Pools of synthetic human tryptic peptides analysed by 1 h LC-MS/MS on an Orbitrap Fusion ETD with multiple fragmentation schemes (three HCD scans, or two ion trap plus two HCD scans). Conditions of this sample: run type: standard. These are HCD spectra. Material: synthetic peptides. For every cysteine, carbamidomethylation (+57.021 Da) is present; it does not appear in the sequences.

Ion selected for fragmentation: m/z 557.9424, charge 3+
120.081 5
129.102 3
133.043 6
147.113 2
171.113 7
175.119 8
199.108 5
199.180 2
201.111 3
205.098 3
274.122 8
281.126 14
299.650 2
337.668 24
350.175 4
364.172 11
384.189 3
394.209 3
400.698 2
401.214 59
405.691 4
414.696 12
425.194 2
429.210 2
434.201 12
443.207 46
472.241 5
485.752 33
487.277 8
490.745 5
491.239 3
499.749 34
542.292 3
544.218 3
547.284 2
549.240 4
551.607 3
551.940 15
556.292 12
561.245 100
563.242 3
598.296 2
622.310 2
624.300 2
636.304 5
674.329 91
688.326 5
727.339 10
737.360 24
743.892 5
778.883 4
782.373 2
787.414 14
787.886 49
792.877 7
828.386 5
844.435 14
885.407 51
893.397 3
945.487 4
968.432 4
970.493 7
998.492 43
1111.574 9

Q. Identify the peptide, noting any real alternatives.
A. PTNREETGIICPER
Reliability: 0.99

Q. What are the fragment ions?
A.
ion	m/z
y4+	561.245
y5+	674.329
y3+	401.214
b8+	885.407
y13++	787.886
b8++	443.207
b9+	998.492
b9++	499.749
y12++	737.360
y5++	337.668
precursor-H2O+++	551.940
y6+	787.414
y4++	281.126
y7+	844.435
b7++	414.696
b8-H2O++	434.201
b10++	556.292
b6++	364.172
b6+	727.339
b10+	1111.574
internal-IC	274.122
y1+	175.119
a2+	171.113
a9+	970.493
C(cam) immonium	133.043
b9-H2O++	490.745
b2+	199.108
b7+	828.386
b11++	636.304
y13-H2O++	778.883
y8+	945.487
b7-H2O++	405.691
y3-NH3+	384.189
y3++	201.111
y4-NH3+	544.218
y6++	394.209
b9-NH3++	491.239
b5+	598.296
b10-H2O++	547.284
b5++	299.650

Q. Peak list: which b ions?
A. b2, b5, b6, b7, b8, b9, b10 and b11.

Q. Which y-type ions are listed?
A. y1, y3, y4, y5, y6, y7, y8, y12 and y13.

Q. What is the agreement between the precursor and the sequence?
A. Since the calculated m/z is 557.9421, the error works out to +0.4 ppm.